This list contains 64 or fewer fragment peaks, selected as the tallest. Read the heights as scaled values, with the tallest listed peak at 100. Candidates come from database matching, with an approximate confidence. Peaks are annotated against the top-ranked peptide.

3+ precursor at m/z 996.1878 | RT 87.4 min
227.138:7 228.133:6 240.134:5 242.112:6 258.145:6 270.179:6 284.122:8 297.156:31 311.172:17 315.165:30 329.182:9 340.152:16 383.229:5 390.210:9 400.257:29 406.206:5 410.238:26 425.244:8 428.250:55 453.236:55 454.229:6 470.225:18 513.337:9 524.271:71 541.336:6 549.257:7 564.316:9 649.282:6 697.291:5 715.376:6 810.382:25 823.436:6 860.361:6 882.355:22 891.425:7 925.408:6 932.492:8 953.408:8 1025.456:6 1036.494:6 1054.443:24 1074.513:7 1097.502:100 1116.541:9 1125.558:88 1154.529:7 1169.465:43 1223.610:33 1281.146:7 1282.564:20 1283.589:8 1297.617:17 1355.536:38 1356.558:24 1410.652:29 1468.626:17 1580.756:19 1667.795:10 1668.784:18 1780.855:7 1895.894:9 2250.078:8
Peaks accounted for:
m/z 228.133: AVG internal
m/z 240.134: b3-18
m/z 242.112: PGS internal
m/z 258.145: b3
m/z 270.179: VGL internal
m/z 297.156: b4-18
m/z 315.165: b4
m/z 400.257: a5
m/z 410.238: b5-18
m/z 428.250: b5
m/z 470.225: PGSID internal
m/z 513.337: a6
m/z 541.336: b6
m/z 564.316: y4
m/z 810.382: y6
m/z 925.408: y7
m/z 1116.541: y20-18^2+
m/z 1125.558: y20^2+
m/z 1223.610: y22^2+
m/z 1282.564: y10
m/z 1410.652: y11
m/z 1580.756: y13
m/z 1667.795: y14
m/z 1780.855: y15
m/z 1895.894: y16
m/z 2250.078: y20
Best hit: SAVGLIPVPGSIDLSGLKEEVDMDELFR, 98%
PTMs: none; Formula: C132H216N32O44S; Calculated monoisotopic mass: 2985.5369 Da; Mass error: +1.6 ppm; Matched intensity: 45%; Bonds covered: 14 of 27; Order not fixed by the main ion series: S1-V3, P7-V8, P9-I12, G16-L17, E19-V21, M23-D24, E25-R28

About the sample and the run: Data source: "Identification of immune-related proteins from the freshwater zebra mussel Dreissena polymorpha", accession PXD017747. The origin of the sample is Dreissena polymorpha. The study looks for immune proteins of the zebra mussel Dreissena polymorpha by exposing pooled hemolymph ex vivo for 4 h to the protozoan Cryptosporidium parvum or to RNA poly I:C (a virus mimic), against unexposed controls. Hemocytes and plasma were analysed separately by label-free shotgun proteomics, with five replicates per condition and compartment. Cleavage enzyme: trypsin. Data were collected on Q Exactive HF.